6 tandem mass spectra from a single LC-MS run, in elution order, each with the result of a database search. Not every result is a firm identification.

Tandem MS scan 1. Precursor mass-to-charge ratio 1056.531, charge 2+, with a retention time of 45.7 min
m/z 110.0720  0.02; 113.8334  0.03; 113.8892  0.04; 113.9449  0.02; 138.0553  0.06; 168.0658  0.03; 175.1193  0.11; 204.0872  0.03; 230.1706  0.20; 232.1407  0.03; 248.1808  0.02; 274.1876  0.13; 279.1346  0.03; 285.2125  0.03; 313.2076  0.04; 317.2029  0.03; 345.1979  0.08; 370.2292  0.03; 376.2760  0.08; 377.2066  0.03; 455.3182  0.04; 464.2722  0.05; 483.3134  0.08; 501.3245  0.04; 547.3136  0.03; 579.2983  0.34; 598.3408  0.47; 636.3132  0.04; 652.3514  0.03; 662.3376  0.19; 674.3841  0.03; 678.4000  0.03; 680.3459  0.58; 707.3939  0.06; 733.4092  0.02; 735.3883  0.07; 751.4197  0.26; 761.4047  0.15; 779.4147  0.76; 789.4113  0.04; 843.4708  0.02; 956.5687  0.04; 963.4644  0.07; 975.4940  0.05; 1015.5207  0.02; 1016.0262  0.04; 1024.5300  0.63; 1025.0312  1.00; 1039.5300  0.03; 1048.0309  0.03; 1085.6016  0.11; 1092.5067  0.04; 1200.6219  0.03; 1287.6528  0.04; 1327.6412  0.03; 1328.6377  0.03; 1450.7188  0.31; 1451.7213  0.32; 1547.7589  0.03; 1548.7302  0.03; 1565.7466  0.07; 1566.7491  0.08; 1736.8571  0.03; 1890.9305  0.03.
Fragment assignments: y1+ +R (175.1193); y2+ +V (274.1876); y7+ (843.4708); y9+ +EI (1085.6016); y10+ +D (1200.6219); y11+ +S (1287.6528); y12+ +Y (1450.7188); y13+ +D (1565.7466); b1+ +(tmt)-M(ox) (377.2066); b3+ +GL (547.3136); b4+ +D (662.3376); y13-NH3+ (1548.7302); b2-CH4SO+ (370.2292); b3-CH4SO+ (483.3134); b4-CH4SO+ (598.3408); b5-CH4SO+ (761.4047); b7-CH4SO+ (963.4644); b8-CH4SO+ (1092.5067); precursor-CH4SO++ (1024.5300); intact tag (230.1706); precursor-CH4SO++ isotope (1025.0312); y12+ isotope (1451.7213); y13+ isotope (1566.7491)
Top hit: (tmt)-M(ox)GLDYSDEINQVVEVR
Confidence in the match: very high, 99%
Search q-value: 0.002 | Source protein: Pregnancy zone protein (Pzp, Q61838) | Protein's organism: Mus musculus

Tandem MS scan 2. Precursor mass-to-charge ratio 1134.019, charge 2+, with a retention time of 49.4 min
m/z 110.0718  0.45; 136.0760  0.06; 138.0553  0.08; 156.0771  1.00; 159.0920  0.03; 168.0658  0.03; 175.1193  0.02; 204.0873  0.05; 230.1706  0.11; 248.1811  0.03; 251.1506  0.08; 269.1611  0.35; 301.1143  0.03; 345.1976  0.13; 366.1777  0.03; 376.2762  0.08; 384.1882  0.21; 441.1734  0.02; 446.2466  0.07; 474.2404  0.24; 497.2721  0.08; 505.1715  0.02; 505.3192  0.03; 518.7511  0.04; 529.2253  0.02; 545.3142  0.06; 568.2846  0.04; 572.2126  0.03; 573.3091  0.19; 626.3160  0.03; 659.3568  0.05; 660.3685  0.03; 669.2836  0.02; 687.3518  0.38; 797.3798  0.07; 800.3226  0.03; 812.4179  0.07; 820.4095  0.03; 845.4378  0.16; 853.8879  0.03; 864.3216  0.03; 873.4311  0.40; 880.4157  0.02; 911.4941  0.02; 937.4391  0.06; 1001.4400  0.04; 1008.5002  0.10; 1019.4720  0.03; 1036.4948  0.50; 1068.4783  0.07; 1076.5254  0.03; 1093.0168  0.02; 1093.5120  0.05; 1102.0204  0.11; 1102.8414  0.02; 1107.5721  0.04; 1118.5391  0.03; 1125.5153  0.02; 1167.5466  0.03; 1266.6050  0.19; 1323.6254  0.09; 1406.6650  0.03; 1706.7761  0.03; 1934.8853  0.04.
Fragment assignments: y1+ +H (156.0771); y2+ +L (269.1611); y3+ +D (384.1882); y4+ +I (497.2721); y5+ +E (626.3160); y7+ +GN (797.3798); y9+ +GM(ox) (1001.4400); b1+ +(tmt)-D (345.1976); b2+ +E (474.2404); b3+ +V (573.3091); b4+ +N (687.3518); b5+ +W (873.4311); b6+ +Y (1036.4948); b8+ +VM (1266.6050); b9+ +G (1323.6254); y2-H2O+ (251.1506); y3-H2O+ (366.1777); y8-CH4SO+ (880.4157); y9-CH4SO+ (937.4391); y10-CH4SO+ (1068.4783); y11-CH4SO+ (1167.5466); b6-NH3+ (1019.4720); b7-NH3+ (1118.5391); b10-CH4SO+ (1406.6650); b13-CH4SO+ (1706.7761); b15-CH4SO+ (1934.8853); a2+ (446.2466); a3+ (545.3142); a4+ (659.3568); a5+ (845.4378); a6+ (1008.5002); precursor-CH4SO++ (1102.0204); precursor-NH3++ (1125.5153); internal GNE (301.1143); Imm-H (110.0718); Imm-Y (136.0760); Imm-W (159.0920); intact tag (230.1706)
Top hit: (tmt)-DEVNWYVMGM(ox)GNEIDLH
Confidence in the match: very high, 99%
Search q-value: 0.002 | Source protein: Ceruloplasmin (Cp, Q61147) | Protein's organism: Mus musculus

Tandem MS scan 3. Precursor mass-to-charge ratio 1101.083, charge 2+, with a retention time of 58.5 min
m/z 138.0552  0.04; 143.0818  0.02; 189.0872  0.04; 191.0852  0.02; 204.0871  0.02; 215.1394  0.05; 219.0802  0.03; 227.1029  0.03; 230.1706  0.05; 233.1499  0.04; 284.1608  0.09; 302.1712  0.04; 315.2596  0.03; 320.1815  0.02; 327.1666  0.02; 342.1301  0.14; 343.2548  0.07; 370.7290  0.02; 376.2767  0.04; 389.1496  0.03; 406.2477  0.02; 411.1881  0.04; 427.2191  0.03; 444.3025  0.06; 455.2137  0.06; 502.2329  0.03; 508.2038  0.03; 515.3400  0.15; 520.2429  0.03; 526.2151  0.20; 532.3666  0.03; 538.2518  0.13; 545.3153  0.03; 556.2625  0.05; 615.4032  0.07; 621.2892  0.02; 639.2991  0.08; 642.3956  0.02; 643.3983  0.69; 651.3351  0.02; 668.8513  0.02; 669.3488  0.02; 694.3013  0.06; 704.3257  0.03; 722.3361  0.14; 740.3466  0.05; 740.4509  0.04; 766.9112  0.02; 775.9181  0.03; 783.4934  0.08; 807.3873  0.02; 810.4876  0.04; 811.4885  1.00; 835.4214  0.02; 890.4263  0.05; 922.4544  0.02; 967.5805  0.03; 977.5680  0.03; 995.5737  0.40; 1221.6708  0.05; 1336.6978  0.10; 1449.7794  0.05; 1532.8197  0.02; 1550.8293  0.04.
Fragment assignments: y2+ +TI (233.1499); y3+ +S (320.1815); y5+ +SM (538.2518); y6+ +L (651.3351); b1+ +(tmt)-L (343.2548); b2+ +T (444.3025); b3+ +A (515.3400); b4+ +Q (643.3983); b5+ +P (740.4509); b6+ +A (811.4885); b8+ +PS (995.5737); b10+ +PE (1221.6708); b11+ +D (1336.6978); b12+ +L (1449.7794); b13+ +T (1550.8293); y2-H2O+ (215.1394); y3-H2O+ (302.1712); y5-H2O+ (520.2429); b8-H2O+ (977.5680); b13-H2O+ (1532.8197); a1+ (315.2596); a4+ (615.4032); a6+ (783.4934); a8+ (967.5805); internal ST (189.0872); internal SM-CO (191.0852); internal SM (219.0802); internal PE (227.1029); internal PED (342.1301); internal PSPE (411.1881); internal PEDL (455.2137); internal PSPED (526.2151); internal PEDLT (556.2625); internal PSPEDL (639.2991); internal PEDLTL (669.3488); intact tag (230.1706)
Top hit: (tmt)-LTAQPAPSPEDLTLSMSTI
Confidence in the match: very high, 99%
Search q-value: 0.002

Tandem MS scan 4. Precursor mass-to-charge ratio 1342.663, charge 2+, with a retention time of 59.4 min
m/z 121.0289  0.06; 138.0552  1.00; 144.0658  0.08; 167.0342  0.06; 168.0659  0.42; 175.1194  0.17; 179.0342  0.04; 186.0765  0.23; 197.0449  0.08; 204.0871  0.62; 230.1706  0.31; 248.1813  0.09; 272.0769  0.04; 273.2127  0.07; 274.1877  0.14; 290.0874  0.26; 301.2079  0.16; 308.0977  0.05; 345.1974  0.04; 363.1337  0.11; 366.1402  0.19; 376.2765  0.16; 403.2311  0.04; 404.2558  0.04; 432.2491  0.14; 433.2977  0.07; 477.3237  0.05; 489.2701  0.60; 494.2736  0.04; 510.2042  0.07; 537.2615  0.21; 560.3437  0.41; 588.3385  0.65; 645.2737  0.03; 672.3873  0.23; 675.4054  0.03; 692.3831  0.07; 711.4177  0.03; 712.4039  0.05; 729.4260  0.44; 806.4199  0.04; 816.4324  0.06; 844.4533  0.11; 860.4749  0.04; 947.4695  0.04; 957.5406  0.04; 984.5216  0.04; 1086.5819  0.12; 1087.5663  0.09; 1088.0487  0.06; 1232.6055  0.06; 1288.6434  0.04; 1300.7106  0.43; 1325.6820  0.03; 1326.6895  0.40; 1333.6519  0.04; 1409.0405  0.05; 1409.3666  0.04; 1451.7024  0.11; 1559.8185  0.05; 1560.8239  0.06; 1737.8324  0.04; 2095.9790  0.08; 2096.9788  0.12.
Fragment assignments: y1+ +R (175.1194); y2+ +V (274.1877); y3+ +E (403.2311); y6+ +QVV (729.4260); y7+ +N(deam) (844.4533); y8+ +I (957.5406); y9+ +E (1086.5819); y11+ +SD (1288.6434); y12+ +Y (1451.7024); y18+ (2095.9790); b1+ +(tmt)-A (301.2079); b2+ +M (432.2491); b3+ +G (489.2701); b4+ +V (588.3385); b6+ +PM (816.4324); b7+ +M (947.4695); b10+ +GLD (1232.6055); y6-H2O+ (711.4177); y6-NH3+ (712.4039); a1+ (273.2127); a2+ (404.2558); a4+ (560.3437); precursor-NH3++ (1333.6519); internal PMMGLD (645.2737); intact tag (230.1706); y18+ isotope (2096.9788)
Top hit: (tmt)-AMGVPMMGLDYSDEIN(deam)QVVEVR at M+1
Confidence in the match: high, 90%
Source protein: Pregnancy zone protein (Pzp, Q61838) | Protein's organism: Mus musculus

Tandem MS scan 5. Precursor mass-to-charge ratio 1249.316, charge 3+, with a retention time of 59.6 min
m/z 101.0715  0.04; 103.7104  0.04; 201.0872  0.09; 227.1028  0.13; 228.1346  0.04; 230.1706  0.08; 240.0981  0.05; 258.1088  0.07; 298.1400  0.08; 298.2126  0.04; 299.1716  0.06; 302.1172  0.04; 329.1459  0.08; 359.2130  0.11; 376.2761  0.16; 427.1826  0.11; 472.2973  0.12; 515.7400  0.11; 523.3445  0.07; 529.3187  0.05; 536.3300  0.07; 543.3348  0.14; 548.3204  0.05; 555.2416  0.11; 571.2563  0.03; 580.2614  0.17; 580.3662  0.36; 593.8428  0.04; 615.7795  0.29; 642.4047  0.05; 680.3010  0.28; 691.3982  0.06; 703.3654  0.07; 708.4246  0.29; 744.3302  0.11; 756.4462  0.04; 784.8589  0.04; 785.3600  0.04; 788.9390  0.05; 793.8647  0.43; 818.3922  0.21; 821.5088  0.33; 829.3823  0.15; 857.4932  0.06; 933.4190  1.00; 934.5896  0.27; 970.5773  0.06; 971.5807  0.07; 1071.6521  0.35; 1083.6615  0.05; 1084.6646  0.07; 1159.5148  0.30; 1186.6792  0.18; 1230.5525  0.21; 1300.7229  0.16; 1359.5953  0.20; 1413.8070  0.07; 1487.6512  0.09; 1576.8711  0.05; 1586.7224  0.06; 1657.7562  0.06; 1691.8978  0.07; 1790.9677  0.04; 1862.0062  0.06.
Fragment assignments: y1+ +K(tmt) (376.2761); y2+ +F (523.3445); y3+ +G (580.3662); y4+ +Q (708.4246); y5+ +L (821.5088); y6+ +L (934.5896); y7+ +H (1071.6521); y7++ (536.3300); y8+ +N(deam) (1186.6792); y8++ (593.8428); y9+ +N (1300.7229); y10+ +L (1413.8070); y11+ +Y (1576.8711); y11++ (788.9390); y12+ +D (1691.8978); y13+ +V (1790.9677); y14+ +A (1862.0062); b1+ +(tmt)-E (359.2130); b2+ +L (472.2973); b3+ +A (543.3348); b4+ +C(cam) (703.3654); b5+ +D (818.3922); b6+ +D (933.4190); b8+ +PE (1159.5148); b9+ +A (1230.5525); b10+ +E (1359.5953); b11+ +Q (1487.6512); b12+ +V (1586.7224); b13+ +A (1657.7562); y4-NH3+ (691.3982); internal EA (201.0872); internal PE (227.1028); internal QV (228.1346); internal EQ-H2O (240.0981); internal EQ (258.1088); internal PEA (298.1400); internal ALL (298.2126); internal QVA (299.1716); internal AEQ (329.1459); internal PEAE (427.1826); internal PEAEQ (555.2416); Imm-Q (101.0715); intact tag (230.1706)
Top hit: (tmt)-ELAC(cam)DDPEAEQVALLAVDYLNN(deam)HLLQGFK(tmt) at M+1
Confidence in the match: high, 90%
Source protein: Alpha-2-HS-glycoprotein (Ahsg, P29699) | Protein's organism: Mus musculus

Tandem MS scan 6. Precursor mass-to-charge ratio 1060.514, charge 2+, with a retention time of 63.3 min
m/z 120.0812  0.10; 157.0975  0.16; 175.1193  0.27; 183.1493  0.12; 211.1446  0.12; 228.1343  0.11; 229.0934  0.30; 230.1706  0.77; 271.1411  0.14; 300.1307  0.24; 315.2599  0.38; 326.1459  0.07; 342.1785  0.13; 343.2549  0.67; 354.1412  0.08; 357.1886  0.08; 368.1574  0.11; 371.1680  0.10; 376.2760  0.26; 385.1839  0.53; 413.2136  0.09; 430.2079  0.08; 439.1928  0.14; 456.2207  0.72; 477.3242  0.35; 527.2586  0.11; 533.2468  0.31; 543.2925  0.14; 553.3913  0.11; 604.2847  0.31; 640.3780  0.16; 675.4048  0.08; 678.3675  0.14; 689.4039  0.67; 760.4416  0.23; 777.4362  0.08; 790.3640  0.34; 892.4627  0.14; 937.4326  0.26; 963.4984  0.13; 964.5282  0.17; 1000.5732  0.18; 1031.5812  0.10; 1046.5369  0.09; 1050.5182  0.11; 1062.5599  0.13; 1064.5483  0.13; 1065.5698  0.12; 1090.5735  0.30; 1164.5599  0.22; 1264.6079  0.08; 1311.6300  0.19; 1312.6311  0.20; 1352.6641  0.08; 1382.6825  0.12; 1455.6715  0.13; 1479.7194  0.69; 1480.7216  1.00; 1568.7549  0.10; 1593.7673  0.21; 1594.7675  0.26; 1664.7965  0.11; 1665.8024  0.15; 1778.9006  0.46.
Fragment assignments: b4+ (678.3675); b5+ +V (777.4362); b6+ +D (892.4627); b7+ +A (963.4984); b8+ +T (1064.5483); y11-CH4SO+ (1164.5599); b8-H2O+ (1046.5369); b10-H2O+ (1264.6079); intact tag (230.1706)
Top hit: (tmt)-YLGDVDATMSILDISM(ox)M
Confidence in the match: moderate, 70%
Not ruled out: (tmt)-YLGDVDATM(ox)SILDISMM, very low, 5%; (tmt)-YLGDVDATMSILDISMM(ox), very low, 5%; something else, very low, 20%
These differ only in where the modification sits.

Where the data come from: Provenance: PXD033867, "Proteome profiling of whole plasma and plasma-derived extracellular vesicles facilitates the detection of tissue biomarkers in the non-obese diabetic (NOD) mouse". The sample was obtained from Mus musculus. Plasma from pre-diabetic NOD mice (a type 1 diabetes model) was profiled as whole depleted plasma and as plasma-derived extracellular vesicle fractions. The aim was to test whether parallel analysis increases proteome depth and helps find tissue-enriched proteins. Plasma depleted of albumin, transferrin and IgG, TMT 10-plex labelled, peptides fractionated by HiRIEF (IPG 3-10), then LC-MS/MS on Q Exactive HF. The sample: strain: NOD; fraction: HiRIEF fraction 02. The digestion used trypsin. Acquisition details: instrument Q Exactive HF, fragmentation HCD.